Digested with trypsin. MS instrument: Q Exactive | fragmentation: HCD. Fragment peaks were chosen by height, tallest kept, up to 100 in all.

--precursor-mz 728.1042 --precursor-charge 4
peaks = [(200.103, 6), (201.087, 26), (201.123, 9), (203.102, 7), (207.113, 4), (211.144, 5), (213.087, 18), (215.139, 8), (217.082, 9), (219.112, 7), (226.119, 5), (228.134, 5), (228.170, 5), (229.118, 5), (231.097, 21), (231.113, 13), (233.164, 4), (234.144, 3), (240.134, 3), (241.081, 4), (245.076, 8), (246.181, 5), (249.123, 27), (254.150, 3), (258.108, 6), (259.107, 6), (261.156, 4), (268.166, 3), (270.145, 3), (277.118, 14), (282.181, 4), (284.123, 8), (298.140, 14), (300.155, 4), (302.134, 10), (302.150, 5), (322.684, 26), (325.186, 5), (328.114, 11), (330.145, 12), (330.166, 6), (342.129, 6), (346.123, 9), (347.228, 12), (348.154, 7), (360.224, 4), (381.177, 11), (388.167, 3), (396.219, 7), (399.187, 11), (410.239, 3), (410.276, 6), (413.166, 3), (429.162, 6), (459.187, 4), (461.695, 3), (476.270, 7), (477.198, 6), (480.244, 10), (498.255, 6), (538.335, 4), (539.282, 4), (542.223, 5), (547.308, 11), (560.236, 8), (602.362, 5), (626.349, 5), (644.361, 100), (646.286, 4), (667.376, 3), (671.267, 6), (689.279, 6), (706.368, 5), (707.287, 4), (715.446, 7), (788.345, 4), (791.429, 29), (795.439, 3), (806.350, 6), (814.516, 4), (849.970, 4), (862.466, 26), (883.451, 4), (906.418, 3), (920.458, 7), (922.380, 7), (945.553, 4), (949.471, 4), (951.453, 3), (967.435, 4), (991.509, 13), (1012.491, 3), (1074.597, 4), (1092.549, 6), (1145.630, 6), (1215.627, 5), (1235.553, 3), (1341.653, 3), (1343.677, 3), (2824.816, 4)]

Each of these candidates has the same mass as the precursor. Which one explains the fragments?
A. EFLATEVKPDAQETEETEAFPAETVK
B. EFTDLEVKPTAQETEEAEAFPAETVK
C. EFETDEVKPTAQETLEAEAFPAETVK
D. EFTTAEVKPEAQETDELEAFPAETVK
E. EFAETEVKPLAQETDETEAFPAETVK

Candidate E, EFAETEVKPLAQETDETEAFPAETVK.

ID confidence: high, 99%
Fragment assignments: {"int. AQ": 200.103, "int. AE": 201.087, "int. TV": 201.123, "int. ET-28": 203.102, "int. PL": 211.144, "int. ET-18": 213.087, "int. TD": 217.082, "int. FA": 219.112, "y_2-18": 228.170, "int. EV": 229.118, "int. ET": 231.097, "int. DE": 245.076, "y_2": 246.181, "a_2": 249.123, "int. QE": 258.108, "b_2-18": 259.107, "b_2": 277.118, "int. PLA": 282.181, "int. AET-18": 284.123, "int. PAE": 298.140, "int. AET": 302.134, "y_6^2": 322.684, "int. ETD-18": 328.114, "b_3-18": 330.145, "int. TEV": 330.166, "int. ETD": 346.123, "y_3": 347.228, "b_3": 348.154, "y_7^2": 396.219, "int. PAET": 399.187, "int. PLAQ": 410.239, "int. KPLA": 410.276, "b_4-18": 459.187, "y_4": 476.270, "b_4": 477.198, "int. PAETV": 498.255, "int. PLAQE": 539.282, "y_5": 547.308, "b_5-18": 560.236, "y_6-18": 626.349, "y_6": 644.361, "b_6-18": 689.279, "b_6": 707.287, "b_7-18": 788.345, "y_7": 791.429, "b_7": 806.350, "y_8": 862.466, "y_9": 991.509, "y_10": 1092.549, "b_11": 1215.627, "b_12": 1343.677}